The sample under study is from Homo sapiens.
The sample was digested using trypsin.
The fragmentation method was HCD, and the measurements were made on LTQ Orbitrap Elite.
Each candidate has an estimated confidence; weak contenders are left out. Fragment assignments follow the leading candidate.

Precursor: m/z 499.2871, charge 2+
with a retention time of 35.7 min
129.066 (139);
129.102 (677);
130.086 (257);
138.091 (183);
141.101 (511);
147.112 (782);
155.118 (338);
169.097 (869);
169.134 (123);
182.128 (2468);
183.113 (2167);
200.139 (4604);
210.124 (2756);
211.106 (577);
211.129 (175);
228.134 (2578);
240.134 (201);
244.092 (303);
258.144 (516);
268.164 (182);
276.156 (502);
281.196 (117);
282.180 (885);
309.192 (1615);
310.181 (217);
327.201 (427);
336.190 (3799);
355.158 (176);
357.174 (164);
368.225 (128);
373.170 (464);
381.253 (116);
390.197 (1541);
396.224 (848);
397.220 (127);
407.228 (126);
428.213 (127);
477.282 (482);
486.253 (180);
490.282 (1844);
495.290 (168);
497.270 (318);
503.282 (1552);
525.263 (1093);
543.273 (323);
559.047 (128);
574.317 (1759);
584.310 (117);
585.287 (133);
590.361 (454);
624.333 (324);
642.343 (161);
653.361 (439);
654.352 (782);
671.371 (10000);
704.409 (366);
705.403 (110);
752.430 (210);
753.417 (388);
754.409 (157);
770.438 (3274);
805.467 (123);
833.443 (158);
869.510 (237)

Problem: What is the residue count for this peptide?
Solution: Peptide length = 9 residues.

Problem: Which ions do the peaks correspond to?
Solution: 129.102 -> y(1)-H2O; 130.086 -> y(1)-NH3; 141.101 -> internal PA-CO; 147.112 -> y(1); 169.097 -> internal PA; 200.139 -> a(2); 210.124 -> b(2)-H2O; 211.106 -> b(2)-NH3; 211.129 -> b(2)-H2O 13C; 228.134 -> b(2); 244.092 -> internal NE; 258.144 -> y(2)-H2O; 268.164 -> internal VPA; 276.156 -> y(2); 282.180 -> internal PAL; 309.192 -> b(3)-H2O; 327.201 -> b(3); 336.190 -> y(6) 2+; 357.174 -> internal LNE; 373.170 -> y(3)-NH3; 390.197 -> y(3); 396.224 -> internal PALN; 407.228 -> b(4)-NH3; 428.213 -> internal ALNE; 477.282 -> b(5)-H2O; 486.253 -> y(4)-NH3; 490.282 -> prec-H2O 2+; 495.290 -> b(5); 503.282 -> y(4); 525.263 -> internal PALNE; 574.317 -> y(5); 590.361 -> b(6)-H2O; 653.361 -> y(6)-H2O; 671.371 -> y(6); 704.409 -> b(7)-H2O; 752.430 -> y(7)-H2O; 753.417 -> y(7)-NH3; 770.438 -> y(7); 833.443 -> b(8)-H2O; 869.510 -> y(8)

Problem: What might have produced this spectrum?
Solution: QVVPALNEK (firm)

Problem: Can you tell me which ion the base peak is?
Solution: Ion y(6) is the peak at m/z 671.371: the last 6 residues (PALNEK), charge 1+.

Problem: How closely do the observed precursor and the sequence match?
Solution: The m/z calculates to 499.2875, so the error is -0.7 ppm.

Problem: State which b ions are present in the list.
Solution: b2, b3 and b5.